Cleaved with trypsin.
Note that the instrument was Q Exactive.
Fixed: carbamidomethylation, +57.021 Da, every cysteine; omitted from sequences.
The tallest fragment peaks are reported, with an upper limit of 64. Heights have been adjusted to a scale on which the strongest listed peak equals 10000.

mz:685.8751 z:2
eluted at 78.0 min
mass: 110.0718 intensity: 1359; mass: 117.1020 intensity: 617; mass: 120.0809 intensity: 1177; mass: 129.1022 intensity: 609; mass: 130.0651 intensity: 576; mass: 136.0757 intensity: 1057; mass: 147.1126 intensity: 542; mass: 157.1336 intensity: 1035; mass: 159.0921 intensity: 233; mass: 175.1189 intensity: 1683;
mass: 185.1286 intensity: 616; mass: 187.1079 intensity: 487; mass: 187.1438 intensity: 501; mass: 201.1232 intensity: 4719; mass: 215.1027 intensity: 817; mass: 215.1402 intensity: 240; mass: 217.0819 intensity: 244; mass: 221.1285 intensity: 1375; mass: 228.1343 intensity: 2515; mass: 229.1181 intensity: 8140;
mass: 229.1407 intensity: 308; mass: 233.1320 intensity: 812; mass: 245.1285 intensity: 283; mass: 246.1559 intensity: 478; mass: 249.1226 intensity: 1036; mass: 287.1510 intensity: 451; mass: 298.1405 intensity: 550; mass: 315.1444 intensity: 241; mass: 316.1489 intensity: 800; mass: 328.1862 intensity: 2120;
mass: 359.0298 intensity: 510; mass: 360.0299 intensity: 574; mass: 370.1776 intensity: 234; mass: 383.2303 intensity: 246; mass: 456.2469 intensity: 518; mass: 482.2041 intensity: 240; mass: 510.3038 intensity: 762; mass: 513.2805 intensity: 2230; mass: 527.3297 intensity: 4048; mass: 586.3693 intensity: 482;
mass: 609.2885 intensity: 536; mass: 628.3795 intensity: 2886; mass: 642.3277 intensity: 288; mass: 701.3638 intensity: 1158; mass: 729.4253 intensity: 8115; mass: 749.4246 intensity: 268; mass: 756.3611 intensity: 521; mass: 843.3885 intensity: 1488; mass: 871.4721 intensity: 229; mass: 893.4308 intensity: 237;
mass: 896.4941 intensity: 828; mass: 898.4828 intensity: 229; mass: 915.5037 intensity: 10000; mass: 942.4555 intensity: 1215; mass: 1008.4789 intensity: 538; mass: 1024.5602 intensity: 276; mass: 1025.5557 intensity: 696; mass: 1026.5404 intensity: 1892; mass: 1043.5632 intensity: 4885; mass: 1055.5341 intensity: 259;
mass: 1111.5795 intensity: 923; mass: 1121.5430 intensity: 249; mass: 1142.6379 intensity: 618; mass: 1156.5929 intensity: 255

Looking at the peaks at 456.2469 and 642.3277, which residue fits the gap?
Difference 186.0808, in line with tryptophan (W) (residue mass 186.0793).

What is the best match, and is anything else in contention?
DLVQWTTPALAR [secure]

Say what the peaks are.
175.1189 y1, 246.1559 y2, 527.3297 y5, 628.3795 y6, 729.4253 y7, 915.5037 y8, 1043.5632 y9, 1142.6379 y10, 229.1181 b2, 328.1862 b3, 456.2469 b4, 642.3277 b5, 510.3038 y5-NH3, 898.4828 y8-NH3, 1025.5557 y9-H2O, 1026.5404 y9-NH3, 513.2805 y9-H2O 2+, 201.1232 a2, 157.1336 int AL-CO, 185.1286 int AL, 228.1343 int VQ, 287.1510 int QW-CO, 315.1444 int QW, 383.2303 int TPAL, 159.0921 Imm-W

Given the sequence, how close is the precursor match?
The m/z should be 685.8750 in theory, so the error is +0.2 ppm.

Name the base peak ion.
mz=915.5037; ion=y8; description=the last 8 residues (WTTPALAR), charge 1+

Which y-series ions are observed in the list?
y1, y2, y5, y6, y7, y8, y9 and y10.

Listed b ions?
b2, b3, b4 and b5.